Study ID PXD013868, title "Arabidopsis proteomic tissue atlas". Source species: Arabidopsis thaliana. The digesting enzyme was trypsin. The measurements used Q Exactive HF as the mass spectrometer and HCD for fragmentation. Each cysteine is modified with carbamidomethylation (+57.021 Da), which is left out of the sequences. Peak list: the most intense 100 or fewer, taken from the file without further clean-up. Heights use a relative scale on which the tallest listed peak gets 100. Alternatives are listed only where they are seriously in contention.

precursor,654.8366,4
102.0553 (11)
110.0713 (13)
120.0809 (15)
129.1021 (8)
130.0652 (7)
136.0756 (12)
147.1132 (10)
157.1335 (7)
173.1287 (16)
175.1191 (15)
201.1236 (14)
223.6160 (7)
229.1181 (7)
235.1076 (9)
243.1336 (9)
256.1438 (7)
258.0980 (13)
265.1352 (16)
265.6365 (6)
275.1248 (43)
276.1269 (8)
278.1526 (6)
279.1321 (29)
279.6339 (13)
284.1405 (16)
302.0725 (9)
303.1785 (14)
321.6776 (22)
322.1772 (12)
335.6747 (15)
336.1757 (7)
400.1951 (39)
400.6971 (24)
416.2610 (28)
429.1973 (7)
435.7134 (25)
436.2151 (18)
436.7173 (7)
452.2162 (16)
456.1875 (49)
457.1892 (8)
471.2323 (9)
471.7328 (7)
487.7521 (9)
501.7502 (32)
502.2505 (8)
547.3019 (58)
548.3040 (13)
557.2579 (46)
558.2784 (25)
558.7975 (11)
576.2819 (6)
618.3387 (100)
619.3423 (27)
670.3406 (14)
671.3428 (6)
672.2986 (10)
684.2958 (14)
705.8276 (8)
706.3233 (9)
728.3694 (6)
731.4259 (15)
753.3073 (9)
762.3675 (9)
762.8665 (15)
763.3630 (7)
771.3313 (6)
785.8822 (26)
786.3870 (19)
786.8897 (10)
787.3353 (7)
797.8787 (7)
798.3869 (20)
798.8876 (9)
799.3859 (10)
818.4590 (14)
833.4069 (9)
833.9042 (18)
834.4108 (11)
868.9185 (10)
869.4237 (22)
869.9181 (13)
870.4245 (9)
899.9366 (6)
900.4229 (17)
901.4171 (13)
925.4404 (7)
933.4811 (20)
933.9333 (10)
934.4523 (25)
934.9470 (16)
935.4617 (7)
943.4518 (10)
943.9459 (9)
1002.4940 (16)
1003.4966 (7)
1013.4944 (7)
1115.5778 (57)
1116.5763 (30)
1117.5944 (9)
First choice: LGLCHGHQVIPWGDLDSLAMLQR, very strong
PTMs: only the fixed ones; Chemical formula: C115H182N34O32S2; Calculated mass: 2615.3101 Da; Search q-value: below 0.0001; Protein match: Vacuolar protein sorting-associated protein 29 (VPS29, Q9STT2); Location: 83-105; Taxon: Arabidopsis thaliana
Assignments: 110.07 = imm H | 175.12 = y1 | 303.18 = y2 | 416.26 = y3 | 452.22 = b8^2+ | 456.19 = PWGD internal | 457.19 = PWGD internal 13C | 501.75 = b9^2+ | 502.25 = b9^2+ 13C | 547.30 = y4 | 548.30 = y4 13C | 618.34 = y5 | 619.34 = y5 13C | 684.30 = PWGDLD internal | 728.37 = b13^2+ | 731.43 = y6 | 785.88 = b14^2+ | 786.39 = b14^2+ 13C | 786.89 = b14^2+ 13C2 | 818.46 = y7 | 833.90 = b15-NH3^2+ | 834.41 = b15-NH3^2+ 13C | 899.94 = b16^2+ | 933.48 = y8 | 934.45 = b17-H2O^2+ | 934.95 = b17-H2O^2+ 13C | 943.45 = b17^2+ | 943.95 = b17^2+ 13C | 1002.49 = b9 | 1003.50 = b9 13C | 1115.58 = b10 | 1116.58 = b10 13C